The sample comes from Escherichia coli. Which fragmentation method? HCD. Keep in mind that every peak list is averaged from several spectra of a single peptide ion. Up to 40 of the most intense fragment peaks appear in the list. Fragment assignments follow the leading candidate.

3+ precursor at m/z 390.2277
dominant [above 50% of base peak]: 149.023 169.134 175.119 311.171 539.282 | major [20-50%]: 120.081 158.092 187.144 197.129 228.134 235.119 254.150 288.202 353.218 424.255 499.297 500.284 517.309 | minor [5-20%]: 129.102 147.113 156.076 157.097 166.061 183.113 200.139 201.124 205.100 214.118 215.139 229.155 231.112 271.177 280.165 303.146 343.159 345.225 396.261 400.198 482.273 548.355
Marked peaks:
175.119 y1 +R
288.202 y2 +I
517.309 y4 +QT
197.129 b2 +PV
311.171 b3 +N
424.255 b4 +L
539.282 b5 +D
158.092 y1-NH3
271.177 y2-NH3
499.297 y4-H2O
500.284 y4-NH3
169.134 a2
396.261 a4
187.144 internal TI-CO
200.139 internal NL-CO
214.118 internal VN
215.139 internal TI
228.134 internal NL
343.159 internal NLD
Putative peptide: PVNLDLQTIR
Est. probability: 99%
Theoretical neutral mass: 1167.6612 Da
Matched intensity: 64%
Bond coverage: 7 of 9
Protein's organism: Escherichia coli
Order not fixed by the main ion series: P1-V2, Q7-T8